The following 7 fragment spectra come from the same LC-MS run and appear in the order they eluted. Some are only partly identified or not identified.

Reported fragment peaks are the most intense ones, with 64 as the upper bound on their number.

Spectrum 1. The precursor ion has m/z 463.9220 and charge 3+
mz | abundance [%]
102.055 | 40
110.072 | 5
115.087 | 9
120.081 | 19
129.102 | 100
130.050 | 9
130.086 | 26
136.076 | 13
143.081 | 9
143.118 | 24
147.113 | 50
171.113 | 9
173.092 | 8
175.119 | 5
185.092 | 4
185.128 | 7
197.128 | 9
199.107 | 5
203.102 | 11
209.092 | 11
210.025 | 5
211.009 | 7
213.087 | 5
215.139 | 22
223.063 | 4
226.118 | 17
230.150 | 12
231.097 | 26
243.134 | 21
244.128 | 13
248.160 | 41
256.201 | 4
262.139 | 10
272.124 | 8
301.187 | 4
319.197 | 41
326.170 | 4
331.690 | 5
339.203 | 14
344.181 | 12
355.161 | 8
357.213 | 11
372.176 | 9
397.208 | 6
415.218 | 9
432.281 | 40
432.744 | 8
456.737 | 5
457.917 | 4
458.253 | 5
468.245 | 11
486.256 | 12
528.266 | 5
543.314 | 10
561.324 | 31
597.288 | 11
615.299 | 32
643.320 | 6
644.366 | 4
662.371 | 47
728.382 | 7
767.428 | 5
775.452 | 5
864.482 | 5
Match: N[Deamidated]KLEELTELATK
Conf.: 99%
Peaks accounted for: y1-H2O 129.102; y1 147.113; y6 662.371; y3 319.197; y2 248.160; y4 432.281; E immonium 102.055; b5 615.299; y5 561.324; int TE 231.097; y1-NH3 130.086; int LT 215.139; int LE 243.134; b2-H2O 226.118; b3-H2O 339.203; b2 244.128; b4 486.256; int ELT 344.181; y2-H2O 230.150; b5-H2O 597.288; b4-H2O 468.245; int TE-CO 203.102; b3 357.213; y5-H2O 543.314; int LT-H2O 197.128; b7^2 415.218; int LEE 372.176; int AT 173.092; int LA 185.128; b6 728.382; y6^2 331.690; int TE-H2O 213.087; y7 775.452; prec-H2O^3+i 458.253; prec-H2O^3 457.917; y3-H2O 301.187; int ELT-H2O 326.170; y6-H2O 644.366

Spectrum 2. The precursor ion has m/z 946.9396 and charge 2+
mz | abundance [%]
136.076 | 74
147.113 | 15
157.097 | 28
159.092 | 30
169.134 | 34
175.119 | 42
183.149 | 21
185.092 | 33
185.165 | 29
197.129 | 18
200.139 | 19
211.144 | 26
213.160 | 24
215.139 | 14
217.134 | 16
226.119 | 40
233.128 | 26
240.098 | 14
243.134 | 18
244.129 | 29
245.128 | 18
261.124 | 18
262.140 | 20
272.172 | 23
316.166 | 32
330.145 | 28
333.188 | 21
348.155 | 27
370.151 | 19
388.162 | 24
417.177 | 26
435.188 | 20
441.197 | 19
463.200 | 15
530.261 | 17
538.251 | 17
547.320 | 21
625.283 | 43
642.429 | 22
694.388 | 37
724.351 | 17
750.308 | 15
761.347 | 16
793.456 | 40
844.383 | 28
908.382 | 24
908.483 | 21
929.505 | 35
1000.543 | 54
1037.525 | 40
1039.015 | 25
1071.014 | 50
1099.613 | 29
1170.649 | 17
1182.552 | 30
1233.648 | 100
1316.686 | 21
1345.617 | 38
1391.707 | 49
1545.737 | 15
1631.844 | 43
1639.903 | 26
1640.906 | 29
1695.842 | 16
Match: SPYSLYSEEIVSFEDK
Conf.: 90%
Peaks accounted for: Y immonium 136.076; y5 625.283; y11 1345.617; b2 185.092; y10 1182.552; y2-H2O 244.129; b3-H2O 330.145; a2 157.097; b3 348.155; b4-H2O 417.177; y2 262.140; b4 435.188; b5-H2O 530.261; y4 538.251; y6 724.351; y1 147.113; y13 1545.737

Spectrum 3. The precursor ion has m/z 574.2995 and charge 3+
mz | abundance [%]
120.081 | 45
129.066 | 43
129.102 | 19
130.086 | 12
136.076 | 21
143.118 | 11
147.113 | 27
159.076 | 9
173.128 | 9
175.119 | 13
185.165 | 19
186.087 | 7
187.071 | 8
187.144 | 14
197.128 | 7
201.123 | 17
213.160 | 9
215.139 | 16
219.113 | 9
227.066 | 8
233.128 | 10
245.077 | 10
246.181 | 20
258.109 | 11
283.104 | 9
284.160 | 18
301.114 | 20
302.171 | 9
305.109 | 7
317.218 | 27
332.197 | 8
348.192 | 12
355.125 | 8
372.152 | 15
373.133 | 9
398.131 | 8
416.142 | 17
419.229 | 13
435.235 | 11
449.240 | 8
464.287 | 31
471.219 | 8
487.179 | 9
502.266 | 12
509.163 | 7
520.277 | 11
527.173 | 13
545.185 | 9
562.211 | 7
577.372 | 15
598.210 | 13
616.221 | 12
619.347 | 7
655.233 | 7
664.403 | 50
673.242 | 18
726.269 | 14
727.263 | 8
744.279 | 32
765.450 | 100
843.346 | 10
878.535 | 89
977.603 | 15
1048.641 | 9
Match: GAEDN[Deamidated]GQAVITSLFAVK
Conf.: 70%
Other possibilities: GAEDNGQ[Deamidated]AVITSLFAVK (15%)
Positional isomers that this scan does not fully resolve.
Peaks accounted for (best match): y7 765.450; y8 878.535; y6 664.403; F immonium 120.081; b2 129.066; b8 744.279; y4 464.287; y3 317.218; y1 147.113; y2 246.181; int N[Deamidated]GQ 301.114; y1-H2O 129.102; int VI-CO 185.165; int ITS-H2O 284.160; b7 673.242; int SL 201.123; int DN[Deamidated]GQ 416.142; int IT 215.139; y9 977.603; int N[Deamidated]GQA 372.152; y5 577.372; int IT-CO 187.144; b8-H2O 726.269; int SLFA 419.229; b6-H2O 527.173; int SLF 348.192; y1-NH3 130.086; b3 258.109; b9 843.346; int ED 245.077; int FA 219.113; int VI 213.160; b6 545.185; b4 373.133; int ITS 302.171; int SL-CO 173.128; y10 1048.641; int TSLF 449.240; int LFA 332.197; b4-H2O 355.125; int ED-H2O 227.066; b7-H2O 655.233; int IT-H2O 197.128; int GQ 186.087

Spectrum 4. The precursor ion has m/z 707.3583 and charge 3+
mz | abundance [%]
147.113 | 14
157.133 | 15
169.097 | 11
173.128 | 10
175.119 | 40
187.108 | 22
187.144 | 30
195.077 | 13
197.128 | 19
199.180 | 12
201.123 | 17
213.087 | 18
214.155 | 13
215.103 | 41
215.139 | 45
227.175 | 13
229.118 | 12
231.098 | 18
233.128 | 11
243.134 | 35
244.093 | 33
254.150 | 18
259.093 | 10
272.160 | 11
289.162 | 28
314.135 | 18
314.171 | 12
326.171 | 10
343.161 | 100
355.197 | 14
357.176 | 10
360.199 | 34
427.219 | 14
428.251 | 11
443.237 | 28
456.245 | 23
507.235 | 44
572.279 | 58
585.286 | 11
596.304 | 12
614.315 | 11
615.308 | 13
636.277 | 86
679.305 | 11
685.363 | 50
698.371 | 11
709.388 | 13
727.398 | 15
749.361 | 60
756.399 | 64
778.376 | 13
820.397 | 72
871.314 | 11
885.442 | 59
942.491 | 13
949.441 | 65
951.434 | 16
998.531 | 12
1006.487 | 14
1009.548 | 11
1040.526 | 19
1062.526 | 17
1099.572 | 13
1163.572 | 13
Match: VN[Deamidated]QIGTLTETLEAIEM[Oxidation]ANR
Conf.: 95%
Peaks accounted for: b3 343.161; y5 636.277; y7 820.397; y8 949.441; y7-CH4SO 756.399; y6 749.361; y8-CH4SO 885.442; y5-CH4SO 572.279; y6-CH4SO 685.363; int TL 215.139; y4 507.235; b2 215.103; y1 175.119; int LE 243.134; y3 360.199; int N[Deamidated]Q 244.093; int TL-CO 187.144; y4-CH4SO 443.237; y2 289.162; b4 456.245; a2 187.108; int TL-H2O 197.128; b10-H2O 1040.526; int TE-H2O 213.087; int IGT-H2O 254.150; int TE 231.098; y9 1062.526; b7 727.398; y10-CH4SO 1099.572; b7-H2O 709.388; y10 1163.572; y9-CH4SO 998.531; b6-H2O 596.304; int LEA 314.171; int IGT 272.160; b6 614.315; a4 428.251; int N[Deamidated]QI 357.176

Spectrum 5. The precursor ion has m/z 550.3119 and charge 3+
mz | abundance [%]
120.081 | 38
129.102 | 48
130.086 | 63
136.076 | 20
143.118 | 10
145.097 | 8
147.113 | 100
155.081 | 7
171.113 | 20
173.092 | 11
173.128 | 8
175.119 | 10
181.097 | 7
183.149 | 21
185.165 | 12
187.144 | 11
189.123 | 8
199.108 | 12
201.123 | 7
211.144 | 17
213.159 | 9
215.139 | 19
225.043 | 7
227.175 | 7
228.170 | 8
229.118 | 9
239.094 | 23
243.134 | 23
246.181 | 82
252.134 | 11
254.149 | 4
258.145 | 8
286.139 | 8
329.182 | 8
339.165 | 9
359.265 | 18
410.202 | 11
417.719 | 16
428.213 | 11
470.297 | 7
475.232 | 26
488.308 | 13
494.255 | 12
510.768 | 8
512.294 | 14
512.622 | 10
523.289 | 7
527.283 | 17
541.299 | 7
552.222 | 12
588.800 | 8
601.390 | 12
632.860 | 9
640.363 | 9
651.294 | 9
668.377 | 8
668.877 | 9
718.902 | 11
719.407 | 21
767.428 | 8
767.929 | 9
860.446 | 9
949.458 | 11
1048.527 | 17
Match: LPTASAVVADVIEIVK + an aluminium ion in place of three protons (+23.958 Da) (site open)
Conf.: 90%
Peaks accounted for: y1 147.113; y2 246.181; y1-NH3 130.086; y1-H2O 129.102; a2 183.149; y3 359.265; int PTASAV 527.283; b11 1048.527; b2 211.144; y4 488.308; y5 601.390; int PTASA 428.213; b10 949.458; b7 640.363; y2-H2O 228.170; int SAV 258.145; int ASAV 329.182; y4-H2O 470.297; b6 541.299; b6-H2O 523.289

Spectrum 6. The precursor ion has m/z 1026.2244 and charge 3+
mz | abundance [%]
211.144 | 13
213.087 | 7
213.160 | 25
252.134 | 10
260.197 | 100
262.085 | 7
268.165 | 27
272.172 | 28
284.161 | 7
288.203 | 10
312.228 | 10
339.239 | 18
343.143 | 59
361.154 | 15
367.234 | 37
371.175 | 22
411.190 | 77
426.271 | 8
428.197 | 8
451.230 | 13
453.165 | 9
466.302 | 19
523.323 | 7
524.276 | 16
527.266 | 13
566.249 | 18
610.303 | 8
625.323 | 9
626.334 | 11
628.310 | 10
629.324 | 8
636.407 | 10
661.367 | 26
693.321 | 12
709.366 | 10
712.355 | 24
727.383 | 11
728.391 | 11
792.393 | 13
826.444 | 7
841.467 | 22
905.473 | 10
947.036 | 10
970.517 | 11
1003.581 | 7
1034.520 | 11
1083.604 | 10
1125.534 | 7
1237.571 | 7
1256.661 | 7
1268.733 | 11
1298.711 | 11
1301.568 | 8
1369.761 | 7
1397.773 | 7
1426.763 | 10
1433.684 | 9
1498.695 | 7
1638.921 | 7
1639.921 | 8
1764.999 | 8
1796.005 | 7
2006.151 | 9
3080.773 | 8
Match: VTC[Carbamidomethyl]PIGVVGIIFESRPDALVQISTLC[Trioxidation]LK
Conf.: 35%
Peaks accounted for: y2 260.197; y3 411.190; b3-H2O 343.143; int PIGV 367.234; int PIG 268.165; y6 712.355; int C[Carbamidomethyl]PI 371.175; int PIGVV 466.302; y4 524.276; b3 361.154; b7 727.383; b6 628.310; b7-H2O 709.366; y5 625.323; int STLC[Trioxidation] 453.165; b6-H2O 610.303; int C[Carbamidomethyl]PIG 428.197; int PIGVVG 523.323; b8 826.444

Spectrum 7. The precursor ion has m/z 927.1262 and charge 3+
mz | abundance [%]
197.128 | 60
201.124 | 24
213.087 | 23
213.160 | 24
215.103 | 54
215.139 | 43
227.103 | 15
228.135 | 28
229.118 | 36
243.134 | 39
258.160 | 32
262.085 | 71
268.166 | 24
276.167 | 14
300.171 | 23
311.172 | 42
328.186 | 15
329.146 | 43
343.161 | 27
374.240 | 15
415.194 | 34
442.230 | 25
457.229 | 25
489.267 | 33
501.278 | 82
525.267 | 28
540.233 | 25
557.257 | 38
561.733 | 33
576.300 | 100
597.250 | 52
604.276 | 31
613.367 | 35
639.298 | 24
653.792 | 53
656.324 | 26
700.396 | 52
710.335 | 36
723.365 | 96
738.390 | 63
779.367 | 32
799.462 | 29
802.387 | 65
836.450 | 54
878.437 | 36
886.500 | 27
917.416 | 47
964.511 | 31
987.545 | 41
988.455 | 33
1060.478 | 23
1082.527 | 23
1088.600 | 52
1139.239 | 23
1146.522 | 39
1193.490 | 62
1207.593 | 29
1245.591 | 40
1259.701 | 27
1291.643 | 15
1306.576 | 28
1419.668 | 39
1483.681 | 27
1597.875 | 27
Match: VDNLDVLEIWVEM[Oxidation]NQ[Deamidated]QLFSDQVK
Conf.: 55%
Other possibilities: VDNLDVLEIWVEM[Oxidation]N[Deamidated]QQLFSDQVK (40%)
Positional isomers that this scan does not fully resolve.
Peaks accounted for (best match): y5 576.300; y6 723.365; y7 836.450; b2 215.103; b3 329.146; y12-CH4SO 1419.668; b5 557.257; y4 489.267; y8 964.511; y10 1207.593; y12 1483.681; int DNL 343.161; b6 656.324; b5-NH3 540.233; int DVLE 457.229; b4 442.230; b6-NH3 639.298; int LDV 328.186; y3 374.240

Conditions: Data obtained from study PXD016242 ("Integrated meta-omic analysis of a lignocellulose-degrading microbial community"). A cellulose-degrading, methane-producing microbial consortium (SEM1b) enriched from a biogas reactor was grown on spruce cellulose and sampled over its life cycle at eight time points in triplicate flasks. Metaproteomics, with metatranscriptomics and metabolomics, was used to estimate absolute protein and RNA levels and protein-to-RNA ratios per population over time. Sample conditions: organism: SEM1b microbial consortium (Ruminiclostridium thermocellum, Coprothermobacter proteolyticus, Methanothermobacter thermautotrophicus and others); material: cells from culture; medium: spruce cellulose medium; time: 23 h. Protease: trypsin. The fragmentation method was HCD, and the measurements were made on Q Exactive.